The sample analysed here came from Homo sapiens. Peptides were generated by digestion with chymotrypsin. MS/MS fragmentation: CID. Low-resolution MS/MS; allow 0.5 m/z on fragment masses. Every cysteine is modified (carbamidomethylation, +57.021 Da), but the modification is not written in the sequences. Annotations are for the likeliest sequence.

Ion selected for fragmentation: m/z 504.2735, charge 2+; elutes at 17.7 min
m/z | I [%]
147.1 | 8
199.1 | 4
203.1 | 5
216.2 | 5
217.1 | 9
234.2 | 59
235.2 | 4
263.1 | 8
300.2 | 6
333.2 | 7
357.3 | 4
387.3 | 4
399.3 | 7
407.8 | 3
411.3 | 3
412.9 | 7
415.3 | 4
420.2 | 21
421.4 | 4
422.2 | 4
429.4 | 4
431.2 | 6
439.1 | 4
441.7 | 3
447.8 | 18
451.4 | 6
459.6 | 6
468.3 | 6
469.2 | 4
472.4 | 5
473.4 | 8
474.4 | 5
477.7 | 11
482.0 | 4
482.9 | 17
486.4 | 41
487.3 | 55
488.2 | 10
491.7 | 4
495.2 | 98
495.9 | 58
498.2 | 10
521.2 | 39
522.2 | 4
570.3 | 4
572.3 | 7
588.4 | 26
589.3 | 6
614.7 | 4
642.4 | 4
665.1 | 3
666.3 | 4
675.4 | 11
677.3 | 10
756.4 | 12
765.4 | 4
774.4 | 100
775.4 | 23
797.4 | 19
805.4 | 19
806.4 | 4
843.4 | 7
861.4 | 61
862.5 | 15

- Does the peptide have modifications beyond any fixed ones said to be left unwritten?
  Nope.

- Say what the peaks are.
  m/z 147.1: y1 +Q
m/z 234.2: y2 +S
m/z 333.2: y3 +V
m/z 420.2: y4 +S
m/z 521.2: y5 +T
m/z 677.3: y7 +GV
m/z 805.4: y8 +K
m/z 203.1: b2 +TT
m/z 487.3: b5 +KGV
m/z 588.4: b6 +T
m/z 675.4: b7 +S
m/z 774.4: b8 +V
m/z 861.4: b9 +S
m/z 217.1: y2-NH3
m/z 570.3: b6-H2O
m/z 756.4: b8-H2O
m/z 843.4: b9-H2O
m/z 495.2: prec-H2O^2
m/z 488.2: b5 M+1
m/z 522.2: y5 M+1
m/z 589.3: b6 M+1
m/z 775.4: b8 M+1
m/z 806.4: y8 M+1
m/z 862.5: b9 M+1

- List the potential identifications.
  TTKGVTSVSQ [confident, 99%]

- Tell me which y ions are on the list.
  y1, y2, y3, y4, y5, y7 and y8.

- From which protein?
  Plasma protease C1 inhibitor (SERPING1, P05155), residues 214 to 223.

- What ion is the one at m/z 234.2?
  The peak at m/z 234.2 comes from y2, that is, the last 2 residues (SQ), charge 1+.